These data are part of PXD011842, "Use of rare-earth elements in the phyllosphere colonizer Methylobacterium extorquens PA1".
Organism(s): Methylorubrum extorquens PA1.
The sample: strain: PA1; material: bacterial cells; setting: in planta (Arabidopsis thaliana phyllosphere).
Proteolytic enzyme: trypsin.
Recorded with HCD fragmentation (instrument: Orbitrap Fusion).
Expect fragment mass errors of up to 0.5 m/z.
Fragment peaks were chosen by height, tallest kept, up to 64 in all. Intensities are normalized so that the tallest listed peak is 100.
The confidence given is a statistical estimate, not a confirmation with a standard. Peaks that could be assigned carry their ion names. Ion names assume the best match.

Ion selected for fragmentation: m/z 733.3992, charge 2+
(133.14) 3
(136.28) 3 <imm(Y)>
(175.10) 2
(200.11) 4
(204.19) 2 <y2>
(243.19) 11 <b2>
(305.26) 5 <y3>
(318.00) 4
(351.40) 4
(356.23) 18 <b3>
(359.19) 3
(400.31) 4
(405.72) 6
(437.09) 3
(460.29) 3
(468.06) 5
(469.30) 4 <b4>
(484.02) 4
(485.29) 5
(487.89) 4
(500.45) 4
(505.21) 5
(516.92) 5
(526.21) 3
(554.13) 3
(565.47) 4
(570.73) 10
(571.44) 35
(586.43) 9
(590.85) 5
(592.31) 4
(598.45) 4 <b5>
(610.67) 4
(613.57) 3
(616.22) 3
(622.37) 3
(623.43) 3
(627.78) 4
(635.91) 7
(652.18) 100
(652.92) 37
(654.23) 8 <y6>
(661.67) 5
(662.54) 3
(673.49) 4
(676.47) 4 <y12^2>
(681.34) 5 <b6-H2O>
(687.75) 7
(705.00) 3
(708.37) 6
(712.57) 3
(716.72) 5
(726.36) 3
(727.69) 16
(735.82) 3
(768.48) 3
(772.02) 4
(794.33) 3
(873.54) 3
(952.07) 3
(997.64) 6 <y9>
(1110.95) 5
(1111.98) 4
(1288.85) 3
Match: [+43.0058]-AQLLETLVSYTGK
How sure: low
Measured neutral mass: 1464.784 Da